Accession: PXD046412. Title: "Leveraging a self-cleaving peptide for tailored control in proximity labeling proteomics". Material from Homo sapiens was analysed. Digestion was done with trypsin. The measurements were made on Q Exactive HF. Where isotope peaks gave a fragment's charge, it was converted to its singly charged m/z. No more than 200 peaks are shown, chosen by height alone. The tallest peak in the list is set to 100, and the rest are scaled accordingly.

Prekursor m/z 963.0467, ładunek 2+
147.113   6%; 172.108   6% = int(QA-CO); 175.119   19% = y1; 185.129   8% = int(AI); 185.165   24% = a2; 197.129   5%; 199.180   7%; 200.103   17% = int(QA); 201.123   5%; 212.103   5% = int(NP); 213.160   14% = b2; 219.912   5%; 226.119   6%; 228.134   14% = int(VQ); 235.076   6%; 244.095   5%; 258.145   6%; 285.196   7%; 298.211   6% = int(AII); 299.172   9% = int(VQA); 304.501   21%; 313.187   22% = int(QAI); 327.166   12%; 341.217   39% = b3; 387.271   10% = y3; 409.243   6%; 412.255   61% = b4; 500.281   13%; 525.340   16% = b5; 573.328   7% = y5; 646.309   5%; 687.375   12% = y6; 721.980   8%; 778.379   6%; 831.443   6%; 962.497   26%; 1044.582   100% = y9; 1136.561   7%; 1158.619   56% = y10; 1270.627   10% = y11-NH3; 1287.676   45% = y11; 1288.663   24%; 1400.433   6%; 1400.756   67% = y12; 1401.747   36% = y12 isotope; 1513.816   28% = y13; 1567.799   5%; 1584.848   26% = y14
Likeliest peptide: LVQAIIENPFLNGEVIR (confident)
PTMs: none
Monoisotopic mass: 1924.0782 Da
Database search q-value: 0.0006
Protein's organism: Homo sapiens
Measured neutral mass: 1924.079 Da
Residues whose order the peaks leave open: L1-V2, P9-L11, G13-E14, V15-I16